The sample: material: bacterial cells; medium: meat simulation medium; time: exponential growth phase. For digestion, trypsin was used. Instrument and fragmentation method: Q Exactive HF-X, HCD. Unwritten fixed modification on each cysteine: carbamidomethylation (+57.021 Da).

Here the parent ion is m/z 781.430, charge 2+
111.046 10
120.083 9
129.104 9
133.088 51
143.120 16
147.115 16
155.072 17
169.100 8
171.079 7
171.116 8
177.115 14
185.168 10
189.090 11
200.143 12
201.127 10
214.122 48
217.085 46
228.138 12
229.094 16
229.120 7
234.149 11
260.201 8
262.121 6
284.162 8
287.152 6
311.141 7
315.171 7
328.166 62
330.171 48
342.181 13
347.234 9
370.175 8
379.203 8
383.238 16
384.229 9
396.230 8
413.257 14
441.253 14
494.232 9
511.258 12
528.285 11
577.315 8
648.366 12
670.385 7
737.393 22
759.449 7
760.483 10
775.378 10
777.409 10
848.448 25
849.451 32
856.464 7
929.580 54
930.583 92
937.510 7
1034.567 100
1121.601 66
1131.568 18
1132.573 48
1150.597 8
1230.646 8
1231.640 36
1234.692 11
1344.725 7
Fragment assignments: y1 (147.115); y2 (260.201); y6 (737.393); y8 (937.510); y9 (1034.567); y10 (1121.601); y11 (1234.692); b2 (214.122); b3 (328.166); b4 (441.253); b5 (528.285); y1-H2O (129.104); b3-NH3 (311.141); b5-NH3 (511.258); a4 (413.257); internal NLS (315.171); internal NNL (342.181); immonium F (120.083)
Hits:
  VNNLSPTVSFQDLK [near certain, 99%]
Formula: C69H112N18O23
Share of listed intensity explained: 35%
Cleavages seen: 8 of 13
Precursor neutral mass: 1560.845 Da
Order not shown by the fragments: V1-N2, T7-V8, S9-D12